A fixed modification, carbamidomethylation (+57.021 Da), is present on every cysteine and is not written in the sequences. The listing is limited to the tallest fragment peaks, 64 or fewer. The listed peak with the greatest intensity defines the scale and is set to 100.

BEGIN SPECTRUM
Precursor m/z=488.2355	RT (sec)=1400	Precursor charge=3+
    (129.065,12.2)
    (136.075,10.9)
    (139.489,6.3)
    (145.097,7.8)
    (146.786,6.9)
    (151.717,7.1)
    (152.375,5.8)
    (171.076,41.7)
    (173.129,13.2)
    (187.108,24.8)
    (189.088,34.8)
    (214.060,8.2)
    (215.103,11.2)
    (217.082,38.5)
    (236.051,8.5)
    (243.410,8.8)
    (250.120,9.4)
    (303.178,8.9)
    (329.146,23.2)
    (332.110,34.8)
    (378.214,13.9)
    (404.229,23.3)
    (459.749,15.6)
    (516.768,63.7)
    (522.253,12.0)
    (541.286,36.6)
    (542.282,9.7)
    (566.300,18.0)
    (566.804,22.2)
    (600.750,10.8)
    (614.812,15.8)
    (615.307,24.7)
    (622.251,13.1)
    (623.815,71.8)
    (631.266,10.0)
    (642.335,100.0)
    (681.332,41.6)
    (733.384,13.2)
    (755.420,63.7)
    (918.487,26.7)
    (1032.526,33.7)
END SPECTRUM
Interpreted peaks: 303.178 is y2 +QR; 404.229 is y3 +T; 541.286 is y4 +H; 642.335 is y5 +T; 755.420 is y6 +L; 378.214 is y6^2+; 918.487 is y7 +Y; 459.749 is y7^2+; 1032.526 is y8 +N; 516.768 is y8^2+; 566.300 is y9^2+ +V; 623.815 is y10^2+ +D; 681.332 is y11^2+ +D; 217.082 is b2 +TD; 332.110 is b3 +D; 614.812 is y10-H2O^2+; 615.307 is y10-NH3^2+; 189.088 is a2; 187.108 is internal-DV-CO; 215.103 is internal-DV; 329.146 is internal-DVN; 136.075 is Y immonium; 566.804 is y9^2+ 13C
Sequence: TDDVNYLTHTQR
Chance of being right: 0.99
Modified residues: none | Elemental formula: C61H95N19O23 | Monoisotopic mass: 1461.6848 Da | Share of listed intensity explained: 79% | Backbone bonds with an ion: 10 of 11 | Protein match: Glutamate--tRNA ligase (gltX, A0A0D8FW12) | Organism: Ferrimicrobium acidiphilum | Stretches of unproven order: Q11-R12

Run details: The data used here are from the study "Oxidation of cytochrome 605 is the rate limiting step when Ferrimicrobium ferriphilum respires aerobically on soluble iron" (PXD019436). Species of origin: Ferrimicrobium acidiphilum DSM 19497. Sample conditions: strain: DSM 19497; material: cells. Digest: trypsin. The peptide ions were fragmented by HCD; the mass spectrometer was Orbitrap Fusion.